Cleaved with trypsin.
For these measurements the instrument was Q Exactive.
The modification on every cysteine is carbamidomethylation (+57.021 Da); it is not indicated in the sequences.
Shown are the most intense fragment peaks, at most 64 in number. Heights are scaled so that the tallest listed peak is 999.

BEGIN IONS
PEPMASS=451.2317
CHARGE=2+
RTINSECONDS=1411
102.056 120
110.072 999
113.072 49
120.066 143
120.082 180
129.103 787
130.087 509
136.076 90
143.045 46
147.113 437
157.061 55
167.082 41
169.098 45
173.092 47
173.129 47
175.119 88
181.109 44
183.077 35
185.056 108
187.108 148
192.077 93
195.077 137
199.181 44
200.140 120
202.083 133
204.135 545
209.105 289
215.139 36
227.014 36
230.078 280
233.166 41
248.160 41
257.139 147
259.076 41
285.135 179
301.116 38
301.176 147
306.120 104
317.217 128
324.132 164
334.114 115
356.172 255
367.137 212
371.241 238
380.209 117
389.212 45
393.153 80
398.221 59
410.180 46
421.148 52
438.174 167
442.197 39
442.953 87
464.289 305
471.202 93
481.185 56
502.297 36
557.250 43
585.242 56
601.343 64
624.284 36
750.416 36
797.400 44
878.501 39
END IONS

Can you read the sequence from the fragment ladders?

Taking the precursor at m/z 451.2317 with its charge of 2+, we get a neutral mass of 900.449 Da.

The y-ion series, read from the C-terminus, with a start of 19.018 (water plus a proton):
y1 147.113: +128.095 = K
y2 204.135: +57.022 = G
y3 317.217: +113.082 = L/I
y4 464.289: +147.072 = F
y5 601.343: +137.054 = H
From the final y ion to the whole peptide (MH+): 300.11 = maybe H + Y, or N + W; order not shown

Reading from the N-terminal end, the b series starts at a proton (1.007):
b2 230.078: +229.071 = maybe D + N; order not shown
b3 301.116: +71.038 = A
b4 438.174: +137.058 = H
b5 585.242: +147.068 = F
Difference between MH+ less water and the last b ion: 298.20 = a gap, left open

These steps get as far as [gap 229.071]AHFLGK, leaving the gaps open. Leu and Ile weigh the same, so both are written L.

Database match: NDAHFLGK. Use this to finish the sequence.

229.071 Da is ND, whose residues add up to 229.070.
Peptide mass: 900.445 Da (calculated).

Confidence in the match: 99%
Peak labels: 147.113 [y1 +K], 204.135 [y2 +G], 317.217 [y3 +L], 464.289 [y4 +F], 601.343 [y5 +H], 301.176 [y5++], 230.078 [b2 +ND], 301.116 [b3 +A], 438.174 [b4 +H], 585.242 [b5 +F], 129.103 [y1-H2O], 130.087 [y1-NH3], 187.108 [y2-NH3], 421.148 [b4-NH3], 202.083 [a2], 410.180 [a4], 557.250 [a5], 181.109 [AH-CO internal], 209.105 [AH internal], 257.139 [HF-CO internal], 285.135 [HF internal], 324.132 [DAH internal], 356.172 [AHF internal], 398.221 [HFL internal], 471.202 [DAHF internal], 110.072 [imm H], 120.082 [imm F]